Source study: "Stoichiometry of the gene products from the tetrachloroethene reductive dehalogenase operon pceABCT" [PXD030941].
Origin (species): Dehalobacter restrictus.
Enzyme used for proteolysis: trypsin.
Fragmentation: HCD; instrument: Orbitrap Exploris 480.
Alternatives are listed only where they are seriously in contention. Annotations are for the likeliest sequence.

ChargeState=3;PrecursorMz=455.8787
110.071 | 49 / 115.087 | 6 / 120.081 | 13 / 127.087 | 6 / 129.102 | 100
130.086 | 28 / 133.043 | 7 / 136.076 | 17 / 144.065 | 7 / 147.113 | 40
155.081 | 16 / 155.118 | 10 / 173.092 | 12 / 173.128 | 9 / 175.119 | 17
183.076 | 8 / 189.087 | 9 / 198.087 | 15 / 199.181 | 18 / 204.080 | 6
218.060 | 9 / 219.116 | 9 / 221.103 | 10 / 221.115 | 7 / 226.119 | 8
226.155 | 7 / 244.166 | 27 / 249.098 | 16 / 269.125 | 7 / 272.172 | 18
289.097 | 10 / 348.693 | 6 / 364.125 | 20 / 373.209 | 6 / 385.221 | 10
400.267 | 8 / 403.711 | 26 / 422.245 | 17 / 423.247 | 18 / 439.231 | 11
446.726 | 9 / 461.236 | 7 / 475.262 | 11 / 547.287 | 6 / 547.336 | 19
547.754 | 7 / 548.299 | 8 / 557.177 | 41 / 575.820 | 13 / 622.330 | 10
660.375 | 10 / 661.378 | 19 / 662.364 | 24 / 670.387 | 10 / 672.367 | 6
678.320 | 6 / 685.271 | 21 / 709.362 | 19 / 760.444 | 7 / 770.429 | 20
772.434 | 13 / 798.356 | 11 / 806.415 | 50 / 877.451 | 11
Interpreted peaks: 120.081 = Imm-F | 129.102 = y1-H2O | 130.086 = y1-NH3 | 133.043 = Imm-C(cam) | 147.113 = y1 | 173.092 = a2 | 183.076 = b2-H2O | 289.097 = internal AGC[+57.0215] | 403.711 = y7(2+) | 439.231 = y8(2+) | 475.262 = y4 | 547.754 = y10(2+) | 622.330 = y5 | 709.362 = y6 | 806.415 = y7 | 877.451 = y8
Peptide call: EAAGC[+57.0215]APSFGDRK
Match confidence: 99%
Chemical formula: C56H88N18O20S | Precursor mass error: -0.0 ppm | Intensity explained: 36% | Bonds covered: 7 of 12 | Source protein: Delta-aminolevulinic acid dehydratase (hemB, A0A857DNQ7) | Taxon: Dehalobacter restrictus | Observed mass: 1364.614 Da